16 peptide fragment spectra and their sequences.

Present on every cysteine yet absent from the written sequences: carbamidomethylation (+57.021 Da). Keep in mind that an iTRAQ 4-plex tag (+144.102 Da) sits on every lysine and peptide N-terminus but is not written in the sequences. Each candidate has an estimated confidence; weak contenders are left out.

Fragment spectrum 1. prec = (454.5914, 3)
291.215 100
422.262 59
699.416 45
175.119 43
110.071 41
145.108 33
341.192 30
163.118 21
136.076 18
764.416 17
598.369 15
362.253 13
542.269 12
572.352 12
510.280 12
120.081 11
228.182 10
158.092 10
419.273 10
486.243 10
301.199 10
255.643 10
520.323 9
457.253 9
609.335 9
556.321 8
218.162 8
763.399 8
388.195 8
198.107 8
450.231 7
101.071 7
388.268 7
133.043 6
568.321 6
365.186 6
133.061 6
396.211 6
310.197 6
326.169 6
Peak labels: 145.108 = tag ion; 291.215 = y1; 362.253 = y2; 365.186 = b5 2+; 419.273 = y3; 486.243 = b3-NH3; 520.323 = y4
Leading candidate: SDRPELTGAK
Reliability: firm, 99%
Also possible: -

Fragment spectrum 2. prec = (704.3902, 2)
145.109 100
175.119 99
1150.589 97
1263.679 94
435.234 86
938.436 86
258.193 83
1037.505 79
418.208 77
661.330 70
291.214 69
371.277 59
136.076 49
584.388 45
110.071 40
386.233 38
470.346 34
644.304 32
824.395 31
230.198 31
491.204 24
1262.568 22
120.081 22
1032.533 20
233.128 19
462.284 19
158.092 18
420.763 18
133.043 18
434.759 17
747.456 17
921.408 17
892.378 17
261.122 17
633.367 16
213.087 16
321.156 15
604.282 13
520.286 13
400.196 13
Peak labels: 136.076 = imm(Y); 145.109 = tag ion; 158.092 = y1-NH3; 175.119 = y1; 230.198 = a1; 233.128 = internal YP-CO; 258.193 = b1; 261.122 = internal YP; 321.156 = y2-NH3; 371.277 = b2; 418.208 = y3-NH3; 435.234 = y3; 470.346 = b3; 584.388 = b4; 644.304 = y5-NH3; 661.330 = y5; 747.456 = b5; 824.395 = y6; 921.408 = y7-NH3; 938.436 = y7; 1037.505 = y8; 1150.589 = y9
Leading candidate: LLVNYPEPYR
Reliability: firm, 99%
Also possible: -

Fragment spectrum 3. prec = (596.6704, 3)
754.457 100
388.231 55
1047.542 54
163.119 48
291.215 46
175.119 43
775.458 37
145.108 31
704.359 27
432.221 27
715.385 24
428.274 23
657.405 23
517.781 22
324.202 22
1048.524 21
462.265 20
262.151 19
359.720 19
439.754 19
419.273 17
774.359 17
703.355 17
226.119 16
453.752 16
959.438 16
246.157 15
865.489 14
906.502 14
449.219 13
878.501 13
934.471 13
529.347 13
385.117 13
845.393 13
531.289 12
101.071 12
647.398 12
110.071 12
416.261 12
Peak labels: 101.071 = imm(Q); 145.108 = tag ion; 175.119 = y1; 226.119 = internal QP; 246.157 = b1; 324.202 = b3 2+; 359.720 = b4 2+; 388.231 = b5 2+; 416.261 = y3; 453.752 = b6 2+; 517.781 = b7 2+; 529.347 = y4; 647.398 = b3; 657.405 = y5; 754.457 = y6; 775.458 = b5; 865.489 = y7-NH3; 878.501 = a6; 906.502 = b6
Leading candidate: TKEAGMQPQLQIR
Reliability: firm, 99%
Also possible: -

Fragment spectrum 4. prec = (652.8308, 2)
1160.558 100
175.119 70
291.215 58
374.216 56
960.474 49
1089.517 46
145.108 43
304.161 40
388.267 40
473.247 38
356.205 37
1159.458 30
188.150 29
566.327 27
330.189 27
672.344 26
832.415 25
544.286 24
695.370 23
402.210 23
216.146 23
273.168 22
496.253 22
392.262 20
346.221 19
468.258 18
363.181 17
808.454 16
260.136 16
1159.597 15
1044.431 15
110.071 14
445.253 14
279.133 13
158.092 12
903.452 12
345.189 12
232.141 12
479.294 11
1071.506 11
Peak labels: 145.108 = tag ion; 158.092 = y1-NH3; 175.119 = y1; 188.150 = a1; 216.146 = b1; 304.161 = y2; 345.189 = b2; 374.216 = a3; 402.210 = b3; 445.253 = a4; 473.247 = b4; 544.286 = b5; 672.344 = b6; 832.415 = y7; 903.452 = y8; 960.474 = y9; 1071.506 = y10-H2O; 1089.517 = y10
Leading candidate: AEGAAQLSEER
Reliability: firm, 99%
Also possible: -

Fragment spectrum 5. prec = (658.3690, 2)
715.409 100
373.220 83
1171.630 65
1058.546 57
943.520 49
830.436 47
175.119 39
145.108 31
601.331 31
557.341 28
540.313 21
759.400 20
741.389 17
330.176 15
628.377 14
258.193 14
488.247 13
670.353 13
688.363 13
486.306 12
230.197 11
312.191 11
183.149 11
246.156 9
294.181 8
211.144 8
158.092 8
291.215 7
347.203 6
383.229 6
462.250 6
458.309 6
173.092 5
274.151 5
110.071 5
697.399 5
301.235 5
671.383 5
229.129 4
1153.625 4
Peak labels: 145.108 = tag ion; 158.092 = y1-NH3; 173.092 = internal TA; 175.119 = y1; 183.149 = internal PI-CO; 211.144 = internal PI; 229.129 = y2-NH3; 230.197 = a1; 246.156 = y2; 258.193 = b1; 294.181 = internal PIT-H2O; 312.191 = internal PIT; 330.176 = y3-NH3; 347.203 = y3; 373.220 = b2; 383.229 = internal APIT; 458.309 = a3; 486.306 = b3; 540.313 = y5-NH3; 557.341 = y5; 601.331 = b4; 628.377 = y6; 670.353 = b5-H2O; 688.363 = b5; 697.399 = y7-H2O; 715.409 = y7; 741.389 = b6-H2O; 759.400 = b6; 830.436 = y8; 943.520 = y9; 1058.546 = y10
Leading candidate: LDIDSAPITAR
Reliability: firm, 99%
Also possible: -

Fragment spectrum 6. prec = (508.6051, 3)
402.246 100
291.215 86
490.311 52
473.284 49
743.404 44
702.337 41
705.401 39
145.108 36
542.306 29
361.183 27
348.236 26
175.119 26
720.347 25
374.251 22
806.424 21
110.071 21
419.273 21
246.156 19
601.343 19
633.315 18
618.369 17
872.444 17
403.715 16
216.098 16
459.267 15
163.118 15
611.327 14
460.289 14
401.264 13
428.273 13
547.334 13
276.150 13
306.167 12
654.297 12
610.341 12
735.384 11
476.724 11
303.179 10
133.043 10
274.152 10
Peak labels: 133.043 = imm(C(cam)); 145.108 = tag ion; 216.098 = internal SQ; 246.156 = b1; 291.215 = y1; 303.179 = b2; 374.251 = a3; 401.264 = y2-H2O; 402.246 = b3; 419.273 = y2; 473.284 = b4; 490.311 = y3; 601.343 = y4-NH3; 611.327 = y10 2+; 618.369 = y4; 633.315 = b5; 702.337 = b6-H2O; 705.401 = y5; 720.347 = b6
Leading candidate: TGVACSVSQAQK
Reliability: firm, 99%
Also possible: -

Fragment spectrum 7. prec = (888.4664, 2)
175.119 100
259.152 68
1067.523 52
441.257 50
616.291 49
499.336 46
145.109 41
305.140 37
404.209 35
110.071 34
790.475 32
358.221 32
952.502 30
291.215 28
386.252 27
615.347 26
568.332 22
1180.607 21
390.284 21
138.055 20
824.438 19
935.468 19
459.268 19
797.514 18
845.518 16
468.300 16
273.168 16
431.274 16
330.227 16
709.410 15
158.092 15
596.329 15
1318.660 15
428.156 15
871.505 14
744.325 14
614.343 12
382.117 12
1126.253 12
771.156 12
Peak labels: 110.071 = imm(H); 145.109 = tag ion; 158.092 = y1-NH3; 175.119 = y1; 259.152 = b1; 330.227 = a2; 358.221 = b2; 404.209 = y7-NH3 2+; 431.274 = a3; 441.257 = b3-H2O; 459.268 = b3; 568.332 = a4; 596.329 = b4; 709.410 = b5; 824.438 = b6; 935.468 = b7-NH3; 952.502 = b7; 1067.523 = y9; 1180.607 = y10
Leading candidate: NVTHIDQALQEAHR
Reliability: firm, 99%
Also possible: -

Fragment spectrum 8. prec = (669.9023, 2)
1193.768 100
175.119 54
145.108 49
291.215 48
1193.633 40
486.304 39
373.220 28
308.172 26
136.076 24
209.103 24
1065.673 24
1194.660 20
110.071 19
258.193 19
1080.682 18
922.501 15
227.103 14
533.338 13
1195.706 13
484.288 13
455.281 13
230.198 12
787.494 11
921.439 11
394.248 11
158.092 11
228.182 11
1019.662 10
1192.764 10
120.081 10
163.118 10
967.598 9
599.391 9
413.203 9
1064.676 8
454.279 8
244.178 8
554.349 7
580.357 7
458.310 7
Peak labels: 136.076 = imm(Y); 145.108 = tag ion; 158.092 = y1-NH3; 175.119 = y1; 394.248 = b4 2+; 787.494 = b4; 922.501 = y7
Leading candidate: KLEQLYTR
Reliability: good, 90%
Also possible: -

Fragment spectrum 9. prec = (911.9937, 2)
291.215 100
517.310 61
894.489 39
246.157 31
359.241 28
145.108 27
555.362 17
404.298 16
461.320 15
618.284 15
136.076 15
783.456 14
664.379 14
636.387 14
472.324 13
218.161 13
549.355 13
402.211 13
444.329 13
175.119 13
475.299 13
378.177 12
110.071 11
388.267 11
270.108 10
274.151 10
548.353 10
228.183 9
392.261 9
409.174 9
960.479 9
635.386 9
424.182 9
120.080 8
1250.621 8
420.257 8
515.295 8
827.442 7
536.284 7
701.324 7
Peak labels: 120.080 = imm(F); 136.076 = imm(Y); 145.108 = tag ion; 218.161 = a1; 246.157 = b1; 270.108 = internal PGD; 291.215 = y1; 359.241 = b2; 420.257 = y2; 424.182 = internal PGPGD; 444.329 = a3; 472.324 = b3; 517.310 = y3; 555.362 = b4-H2O; 664.379 = y4; 827.442 = y5; 1250.621 = y10
Leading candidate: TLLTPGPGDYFPEK
Reliability: firm, 99%
Also possible: -

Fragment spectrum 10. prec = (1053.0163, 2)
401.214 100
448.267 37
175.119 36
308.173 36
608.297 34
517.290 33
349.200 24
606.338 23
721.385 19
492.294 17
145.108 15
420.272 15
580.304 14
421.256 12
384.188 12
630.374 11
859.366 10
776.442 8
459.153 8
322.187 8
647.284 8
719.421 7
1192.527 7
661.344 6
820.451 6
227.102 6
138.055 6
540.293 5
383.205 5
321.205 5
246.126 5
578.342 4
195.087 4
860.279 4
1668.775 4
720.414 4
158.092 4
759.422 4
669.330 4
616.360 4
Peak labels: 145.108 = tag ion; 158.092 = y1-NH3; 175.119 = y1; 195.087 = internal GH; 227.102 = internal PE; 308.173 = b1; 383.205 = y3-H2O; 384.188 = y3-NH3; 401.214 = y3; 421.256 = b2; 459.153 = internal PDMD; 492.294 = b3; 578.342 = a4; 606.338 = b4; 647.284 = y5; 719.421 = b5; 759.422 = b6-NH3; 776.442 = b6; 859.366 = y7; 1192.527 = y10
Leading candidate: YIANLGHGLYPDMDPER
Reliability: firm, 99%
Also possible: -

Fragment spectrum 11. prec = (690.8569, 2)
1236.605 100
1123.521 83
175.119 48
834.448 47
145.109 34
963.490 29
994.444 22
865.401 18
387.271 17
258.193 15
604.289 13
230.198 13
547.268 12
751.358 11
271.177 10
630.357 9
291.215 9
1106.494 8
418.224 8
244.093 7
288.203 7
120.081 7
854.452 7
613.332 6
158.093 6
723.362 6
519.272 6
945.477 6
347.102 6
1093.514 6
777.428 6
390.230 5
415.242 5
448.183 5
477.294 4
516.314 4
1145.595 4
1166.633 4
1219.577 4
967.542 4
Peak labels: 120.081 = imm(F); 145.109 = tag ion; 158.093 = y1-NH3; 175.119 = y1; 230.198 = a1; 244.093 = internal NE; 258.193 = b1; 271.177 = y2-NH3; 288.203 = y2; 347.102 = internal CEG; 387.271 = y3; 390.230 = a2; 418.224 = b2; 448.183 = internal EGFN; 516.314 = y4; 519.272 = a3; 547.268 = b3; 604.289 = b4; 613.332 = y5-NH3; 630.357 = y5; 723.362 = a5; 751.358 = b5; 777.428 = y6; 834.448 = y7; 865.401 = b6; 945.477 = y8-H2O; 963.490 = y8; 994.444 = b7; 1093.514 = b8; 1106.494 = y9-NH3; 1123.521 = y9
Leading candidate: LCEGFNEVLR
Reliability: firm, 99%
Also possible: -

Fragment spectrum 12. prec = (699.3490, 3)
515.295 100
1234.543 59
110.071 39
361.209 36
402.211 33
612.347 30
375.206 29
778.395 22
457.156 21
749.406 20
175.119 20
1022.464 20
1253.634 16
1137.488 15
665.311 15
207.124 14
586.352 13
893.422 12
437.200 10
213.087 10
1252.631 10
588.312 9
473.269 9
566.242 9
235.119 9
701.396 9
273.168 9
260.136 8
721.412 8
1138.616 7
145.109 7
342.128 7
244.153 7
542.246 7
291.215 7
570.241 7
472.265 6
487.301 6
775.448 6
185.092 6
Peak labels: 110.071 = imm(H); 145.109 = tag ion; 175.119 = y1; 185.092 = internal PD-CO; 207.124 = internal PH-CO; 213.087 = internal PD; 235.119 = internal PH; 273.168 = b1; 342.128 = internal PDE; 375.206 = b5 2+; 402.211 = b2; 437.200 = y3; 457.156 = internal PDED; 487.301 = a3; 515.295 = b3; 566.242 = y4; 570.241 = internal PDEDI; 612.347 = b4; 665.311 = y5; 721.412 = a5; 749.406 = b5; 778.395 = y6; 893.422 = y7; 1022.464 = y8; 1137.488 = y9; 1234.543 = y10
Leading candidate: QEIPHIPDEDIVEMMR
Reliability: firm, 99%
Also possible: -

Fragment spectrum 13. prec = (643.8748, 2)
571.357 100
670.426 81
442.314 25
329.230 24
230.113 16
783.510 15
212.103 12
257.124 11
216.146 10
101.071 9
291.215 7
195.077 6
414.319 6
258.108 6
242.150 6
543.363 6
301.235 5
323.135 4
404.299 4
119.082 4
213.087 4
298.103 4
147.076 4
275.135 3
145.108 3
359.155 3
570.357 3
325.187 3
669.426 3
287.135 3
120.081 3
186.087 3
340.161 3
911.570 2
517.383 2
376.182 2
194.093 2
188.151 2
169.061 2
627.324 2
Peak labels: 101.071 = imm(Q); 145.108 = tag ion; 147.076 = y2; 186.087 = internal QG; 188.151 = a1; 212.103 = internal QT-H2O; 216.146 = b1; 230.113 = internal QT; 242.150 = internal LQ; 257.124 = y3-H2O; 258.108 = y3-NH3; 275.135 = y3; 287.135 = internal TQG; 301.235 = a2; 329.230 = b2; 359.155 = y4-NH3; 376.182 = y4; 414.319 = a3; 442.314 = b3; 543.363 = a4; 571.357 = b4; 670.426 = b5; 783.510 = b6; 911.570 = b7
Leading candidate: AILEVLQTQGA
Reliability: firm, 99%
Also possible: -

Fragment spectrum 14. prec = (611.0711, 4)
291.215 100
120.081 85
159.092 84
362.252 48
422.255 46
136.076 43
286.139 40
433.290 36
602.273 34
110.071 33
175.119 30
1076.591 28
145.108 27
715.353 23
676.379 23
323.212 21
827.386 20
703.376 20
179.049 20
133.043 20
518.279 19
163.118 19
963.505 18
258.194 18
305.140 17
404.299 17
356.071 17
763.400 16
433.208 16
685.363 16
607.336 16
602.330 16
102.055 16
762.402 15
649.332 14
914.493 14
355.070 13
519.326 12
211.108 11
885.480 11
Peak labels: 102.055 = imm(E); 110.071 = imm(H); 133.043 = imm(C(cam)); 136.076 = imm(Y); 145.108 = tag ion; 258.194 = b1; 286.139 = internal GDL; 291.215 = y1; 362.252 = y2; 433.290 = y3; 827.386 = b13 2+
Leading candidate: LLSYASYCIEHGDLELAAK
Reliability: good, 90%
Also possible: -

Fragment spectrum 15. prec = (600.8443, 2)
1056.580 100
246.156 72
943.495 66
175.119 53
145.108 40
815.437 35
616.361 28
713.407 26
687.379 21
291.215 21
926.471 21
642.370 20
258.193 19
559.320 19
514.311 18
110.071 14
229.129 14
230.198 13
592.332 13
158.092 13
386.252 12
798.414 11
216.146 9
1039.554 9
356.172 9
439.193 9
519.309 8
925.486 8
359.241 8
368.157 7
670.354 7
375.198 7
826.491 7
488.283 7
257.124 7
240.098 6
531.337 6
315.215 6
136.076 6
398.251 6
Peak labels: 145.108 = tag ion; 158.092 = y1-NH3; 175.119 = y1; 229.129 = y2-NH3; 230.198 = a1; 246.156 = y2; 257.124 = internal QQ; 258.193 = b1; 375.198 = y3; 386.252 = b2; 488.283 = y4; 514.311 = b3; 559.320 = y5; 592.332 = parent-NH3 2+; 642.370 = b4; 670.354 = y6-NH3; 687.379 = y6; 713.407 = b5; 798.414 = y7-NH3; 815.437 = y7; 826.491 = b6; 925.486 = y8-H2O; 926.471 = y8-NH3; 943.495 = y8
Leading candidate: LQQQALEAR
Reliability: firm, 99%
Also possible: -

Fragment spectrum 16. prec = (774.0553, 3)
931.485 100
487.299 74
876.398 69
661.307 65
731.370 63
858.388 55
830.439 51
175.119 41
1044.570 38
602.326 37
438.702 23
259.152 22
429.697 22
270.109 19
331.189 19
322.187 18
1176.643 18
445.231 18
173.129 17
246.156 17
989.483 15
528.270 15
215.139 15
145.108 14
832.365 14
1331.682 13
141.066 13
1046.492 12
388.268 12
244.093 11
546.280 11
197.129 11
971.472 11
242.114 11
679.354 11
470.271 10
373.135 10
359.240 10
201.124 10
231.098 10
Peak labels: 145.108 = tag ion; 173.129 = internal TV-CO; 175.119 = y1; 197.129 = internal TL-H2O; 201.124 = internal TV; 215.139 = internal TL; 231.098 = internal TE; 244.093 = internal DQ; 246.156 = y2; 331.189 = b1; 359.240 = y3; 373.135 = internal EDQ; 445.231 = b2; 470.271 = y4-NH3; 487.299 = y4; 528.270 = b3-H2O; 546.280 = b3; 602.326 = y5; 661.307 = b4; 731.370 = y6; 830.439 = y7; 858.388 = b6-H2O; 876.398 = b6; 931.485 = y8; 971.472 = b7-H2O; 989.483 = b7; 1044.570 = y9; 1331.682 = y12
Leading candidate: WNTDNTLGTEITVEDQLAR
Reliability: firm, 99%
Also possible: -

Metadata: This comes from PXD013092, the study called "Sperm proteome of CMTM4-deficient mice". Sample origin: Mus musculus. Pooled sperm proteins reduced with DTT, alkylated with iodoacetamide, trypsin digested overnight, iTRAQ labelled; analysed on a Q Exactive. Sample conditions: material: sperm; itraq mix: Cmtm4 knockout and wild type. The protease here was trypsin. Run on Q Exactive.